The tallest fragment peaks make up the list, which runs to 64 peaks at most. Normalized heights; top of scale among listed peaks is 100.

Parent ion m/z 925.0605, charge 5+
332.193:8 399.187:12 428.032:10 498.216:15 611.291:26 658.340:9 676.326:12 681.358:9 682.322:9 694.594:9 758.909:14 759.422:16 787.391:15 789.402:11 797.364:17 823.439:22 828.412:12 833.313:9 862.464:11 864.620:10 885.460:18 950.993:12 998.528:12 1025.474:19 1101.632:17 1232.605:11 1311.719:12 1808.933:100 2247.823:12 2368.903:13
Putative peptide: VC(cam)THIADLDFNKIQIYVGNYDFWYESSQLALKLSQEANK
Estimated confidence: 90%
Molecular formula: C210H314N52O64S
Observed mass: 4620.266 Da
Order taken from the database: V1-H4, L8-D9, F10-Q14, I15-W23, S26-L29, A30-K32, S34-E36, A37-K39
Identified fragments:
332.193  y3
399.187  b7²⁺
498.216  b4
611.291  b5
676.326  y6
682.322  b6
758.909  y14²⁺
789.402  y7
797.364  b7
823.439  y15²⁺
828.412  b14²⁺
1025.474  b9
1101.632  y10
1808.933  y16

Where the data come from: Proteomics-type runs of Bacillus samples. The sample: organism: Bacillus sp. Proteins were subjected to digestion with trypsin.